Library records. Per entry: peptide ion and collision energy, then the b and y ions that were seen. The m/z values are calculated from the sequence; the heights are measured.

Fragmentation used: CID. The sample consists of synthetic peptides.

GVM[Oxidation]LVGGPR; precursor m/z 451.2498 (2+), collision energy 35
-----
844.471:1 = y8
745.403:24 = y7
727.381:1 = b8
630.328:4 = b7
598.367:35 = y6
573.307:24 = b6
516.285:65 = b5
485.283:27 = y5
422.739:5 = y8++
417.217:19 = b4
386.215:100 = y4
373.205:99 = y7++
329.193:27 = y3
304.133:22 = b3
272.172:5 = y2
243.145:1 = y5++
175.119:1 = y1
157.097:4 = b2
-----

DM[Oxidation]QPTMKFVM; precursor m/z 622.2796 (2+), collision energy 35
-----
1128.525:1 = y9
1094.501:45 = b9
995.432:32 = b8
981.490:7 = y8
853.431:33 = y7
848.364:21 = b7
756.378:4 = y6
720.269:15 = b6
655.331:4 = y5
589.229:6 = b5
564.766:9 = y9++
547.754:100 = b9++
524.290:15 = y4
498.220:23 = b8++
491.248:6 = y8++
488.181:1 = b4
427.219:1 = y7++
396.195:4 = y3
391.128:11 = b3
378.693:1 = y6++
328.169:6 = y5++
263.070:8 = b2
249.127:8 = y2
-----

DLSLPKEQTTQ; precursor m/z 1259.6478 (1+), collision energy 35
-----
1144.621:33 = y10
1113.579:13 = b10
1031.537:13 = y9
1012.531:7 = b9
944.505:13 = y8
911.483:14 = b8
831.421:100 = y7
783.425:15 = b7
734.368:3 = y6
654.382:1 = b6
606.273:2 = y5
526.287:1 = b5
477.230:1 = y4
429.234:1 = b4
-----

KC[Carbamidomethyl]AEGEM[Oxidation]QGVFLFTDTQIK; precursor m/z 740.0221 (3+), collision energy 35
-----
1830.804:1 = b16
1513.681:1 = b13
1366.613:2 = b12
1268.688:1 = y11
1253.529:4 = b11
1211.667:2 = y10
1112.599:33 = y9
1106.460:17 = b10
1045.482:1 = y18++
1036.477:64 = b18++
1007.392:4 = b9
979.935:14 = b17++
965.530:30 = y8
965.467:30 = y17++
950.371:3 = b8
915.906:18 = b16++
865.427:20 = y15++
865.382:20 = b15++
852.446:87 = y7
836.916:2 = y14++
822.312:5 = b7
807.868:31 = b14++
772.395:5 = y13++
757.344:25 = b13++
705.378:42 = y6
698.877:5 = y12++
683.810:100 = b12++
675.277:22 = b6
634.848:5 = y11++
627.268:40 = b11++
606.337:5 = y10++
604.330:29 = y5
556.803:10 = y9++
553.734:19 = b10++
546.234:4 = b5
504.200:3 = b9++
489.303:16 = y4
489.213:16 = b4
483.269:5 = y8++
475.689:2 = b8++
426.727:3 = y7++
411.660:2 = b7++
388.255:3 = y3
360.170:3 = b3
353.193:1 = y6++
338.142:1 = b6++
289.133:1 = b2
260.197:4 = y2
-----

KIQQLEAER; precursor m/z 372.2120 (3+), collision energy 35
-----
811.467:1 = b7
745.384:1 = y6
740.430:4 = b6
617.325:7 = y5
611.388:28 = b5
504.241:100 = y4
498.303:76 = b4
493.767:20 = y8++
470.759:4 = b8++
437.225:16 = y7++
406.237:8 = b7++
375.199:3 = y3
370.245:1 = b3
309.166:18 = y5++
306.197:55 = b5++
304.162:14 = y2
252.624:8 = y4++
249.655:13 = b4++
242.186:9 = b2
188.103:6 = y3++
175.119:26 = y1
-----

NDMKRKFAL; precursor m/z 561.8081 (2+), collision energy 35
-----
1008.566:1 = y8
991.514:1 = b8
920.477:1 = b7
893.539:5 = y7
773.409:9 = b6
762.498:12 = y6
645.314:3 = b5
634.404:10 = y5
504.787:60 = y8++
496.261:92 = b8++
489.213:1 = b4
478.302:10 = y4
460.742:18 = b7++
447.273:100 = y7++
387.208:5 = b6++
381.753:15 = y6++
361.118:6 = b3
350.207:2 = y3
323.160:1 = b5++
245.110:1 = b4++
230.077:5 = b2
203.139:2 = y2
-----

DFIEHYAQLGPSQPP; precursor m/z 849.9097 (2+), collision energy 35
-----
1486.696:54 = b13
1436.717:1 = y13
1358.638:2 = b12
1323.633:3 = y12
1194.590:1 = y11
1174.553:11 = b10
1117.531:43 = b9
1004.447:12 = b8
894.468:1 = y9
876.389:5 = b7
823.431:11 = y8
805.352:13 = b6
792.396:100 = y14++
792.378:100 = b14++
743.852:7 = b13++
718.862:4 = y13++
695.372:10 = y7
662.320:3 = y12++
642.288:4 = b5
636.306:3 = b11++
582.288:32 = y6
525.267:8 = y5
505.229:2 = b4
428.214:2 = y4
376.187:1 = b3
341.182:1 = y3
263.103:1 = b2
-----